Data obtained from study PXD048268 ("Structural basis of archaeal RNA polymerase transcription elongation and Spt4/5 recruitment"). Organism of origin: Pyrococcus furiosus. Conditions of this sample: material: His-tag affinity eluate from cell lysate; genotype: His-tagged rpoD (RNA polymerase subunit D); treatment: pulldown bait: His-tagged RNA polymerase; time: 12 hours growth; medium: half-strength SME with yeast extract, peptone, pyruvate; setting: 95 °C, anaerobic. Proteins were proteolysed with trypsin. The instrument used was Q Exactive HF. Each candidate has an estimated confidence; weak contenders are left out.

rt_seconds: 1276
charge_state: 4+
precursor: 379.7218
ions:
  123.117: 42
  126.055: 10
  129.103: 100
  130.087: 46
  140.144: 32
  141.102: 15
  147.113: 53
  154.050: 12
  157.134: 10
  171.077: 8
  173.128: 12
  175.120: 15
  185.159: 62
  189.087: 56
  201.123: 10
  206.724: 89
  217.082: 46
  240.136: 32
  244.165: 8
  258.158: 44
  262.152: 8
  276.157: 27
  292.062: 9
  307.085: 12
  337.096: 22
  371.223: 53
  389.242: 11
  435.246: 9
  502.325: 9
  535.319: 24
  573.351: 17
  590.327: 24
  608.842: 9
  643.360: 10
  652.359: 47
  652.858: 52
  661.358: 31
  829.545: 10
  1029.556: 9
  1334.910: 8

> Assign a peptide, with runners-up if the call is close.
VLSEEEKKALLEK
Match probability: 99%

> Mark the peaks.
mz,ion
147.113,y1
276.157,y2
389.242,y3
502.325,y4
573.351,y5
829.545,y7
608.842,y10²⁺
652.359,y11²⁺
435.246,y11³⁺
129.103,y1-H2O
130.087,y1-NH3
371.223,y3-H2O
535.319,y9-H2O²⁺
643.360,y11-H2O²⁺
652.858,y11²⁺ isotope

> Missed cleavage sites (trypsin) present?
n = 2; after K7 and K8.

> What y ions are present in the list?
y1, y2, y3, y4, y5, y7, y10 and y11.